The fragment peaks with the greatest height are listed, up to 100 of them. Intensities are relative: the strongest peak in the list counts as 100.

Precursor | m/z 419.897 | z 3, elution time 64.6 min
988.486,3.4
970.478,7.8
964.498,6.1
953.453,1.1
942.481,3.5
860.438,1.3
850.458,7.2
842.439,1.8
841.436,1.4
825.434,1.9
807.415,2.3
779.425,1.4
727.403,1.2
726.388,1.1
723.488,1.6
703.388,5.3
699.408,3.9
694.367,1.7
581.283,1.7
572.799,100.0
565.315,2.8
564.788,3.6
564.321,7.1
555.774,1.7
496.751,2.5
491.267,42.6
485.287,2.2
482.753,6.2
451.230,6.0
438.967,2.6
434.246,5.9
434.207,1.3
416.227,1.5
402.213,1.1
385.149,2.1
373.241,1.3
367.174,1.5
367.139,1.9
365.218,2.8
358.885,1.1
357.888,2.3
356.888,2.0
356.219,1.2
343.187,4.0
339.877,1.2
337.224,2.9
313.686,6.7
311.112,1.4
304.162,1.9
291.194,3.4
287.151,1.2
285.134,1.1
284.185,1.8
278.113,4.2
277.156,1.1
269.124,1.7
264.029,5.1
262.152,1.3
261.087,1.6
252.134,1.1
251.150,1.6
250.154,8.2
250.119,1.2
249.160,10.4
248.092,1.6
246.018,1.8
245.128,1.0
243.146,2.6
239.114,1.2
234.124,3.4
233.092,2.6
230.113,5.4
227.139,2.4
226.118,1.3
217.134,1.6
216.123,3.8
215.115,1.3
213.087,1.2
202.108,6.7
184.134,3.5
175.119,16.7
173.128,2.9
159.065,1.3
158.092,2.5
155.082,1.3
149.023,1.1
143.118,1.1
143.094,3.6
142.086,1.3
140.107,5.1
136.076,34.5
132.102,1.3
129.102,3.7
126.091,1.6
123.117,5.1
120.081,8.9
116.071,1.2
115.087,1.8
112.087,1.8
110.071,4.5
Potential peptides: {"IYNFRIFER": "confident, 99%"}
Modified residues: none | Calculated monoisotopic mass: 1256.6666 Da | Bonds covered: 7 of 8 | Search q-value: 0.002 | Protein: Ubiquitin-associated domain-containing protein 2 (UBAC2, Q8NBM4) | Protein positions: 77-85 | Protein's organism: Homo sapiens | Neutral mass: 1256.669 Da | Order not shown by the fragments: F4-R5
Interpreted peaks:
112.087	Imm-R-NH3
120.081	Imm-F
136.076	Imm-Y
158.092	y1-NH3
175.119	y1
226.118	y3^2+
249.160	a2
250.119	YN-CO internal
277.156	b2
278.113	YN internal
304.162	y2
434.207	y3-NH3
434.246	y6^2+
451.230	y3
482.753	y7-NH3^2+
491.267	y7^2+
572.799	y8^2+
581.283	YNFR internal
694.367	b5
703.388	y5-NH3
850.458	y6-NH3
964.498	y7-NH3

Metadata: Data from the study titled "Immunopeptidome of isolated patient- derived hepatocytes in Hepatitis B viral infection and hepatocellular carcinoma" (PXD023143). Species of origin: Homo sapiens. Recorded for this sample: extract: HLA-I bound peptides (immunoprecipitation). No protease digestion was performed before the peptides were measured. The spectra come from Orbitrap Fusion Lumos, and fragmentation was by HCD.